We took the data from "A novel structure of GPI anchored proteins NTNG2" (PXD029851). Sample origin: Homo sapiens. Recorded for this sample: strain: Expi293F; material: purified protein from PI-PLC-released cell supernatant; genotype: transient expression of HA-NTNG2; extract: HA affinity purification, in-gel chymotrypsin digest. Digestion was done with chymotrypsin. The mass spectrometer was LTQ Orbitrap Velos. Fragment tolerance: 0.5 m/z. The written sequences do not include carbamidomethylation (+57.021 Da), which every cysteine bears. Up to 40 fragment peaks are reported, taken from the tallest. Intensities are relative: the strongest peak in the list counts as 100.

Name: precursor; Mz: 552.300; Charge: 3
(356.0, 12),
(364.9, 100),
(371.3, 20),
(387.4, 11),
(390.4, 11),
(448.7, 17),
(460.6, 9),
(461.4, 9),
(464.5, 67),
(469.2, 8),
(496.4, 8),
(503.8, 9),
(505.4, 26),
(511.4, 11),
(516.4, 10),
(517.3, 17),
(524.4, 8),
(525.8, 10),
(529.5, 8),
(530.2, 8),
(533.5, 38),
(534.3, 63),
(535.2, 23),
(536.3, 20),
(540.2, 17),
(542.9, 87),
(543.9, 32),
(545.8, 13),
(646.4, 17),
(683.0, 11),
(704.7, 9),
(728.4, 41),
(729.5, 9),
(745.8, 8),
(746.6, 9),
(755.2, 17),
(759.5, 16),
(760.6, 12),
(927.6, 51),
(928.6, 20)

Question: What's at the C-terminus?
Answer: Glutamine [Q].

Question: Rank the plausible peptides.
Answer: RVDKGGDPALIRETQ
Assignment confidence: 99%

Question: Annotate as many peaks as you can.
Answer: 356.0 is b7-H2O(2+) | 364.9 is b7(2+) | 371.3 is b3 | 448.7 is b9(2+) | 464.5 is y8(2+) | 496.4 is b10-H2O(2+) | 505.4 is b10(2+) | 533.5 is y4 | 646.4 is y5 | 704.7 is b13(2+) | 728.4 is b7 | 729.5 is b7 iso1 | 745.8 is b14-H2O(2+) | 755.2 is b14(2+) | 759.5 is y6 | 927.6 is y8 | 928.6 is y8 iso1

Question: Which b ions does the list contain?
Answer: b3, b7, b9, b10, b13 and b14.

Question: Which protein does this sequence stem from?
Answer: Serine--tRNA ligase, cytoplasmic (SARS1, P49591), residues 9 to 23.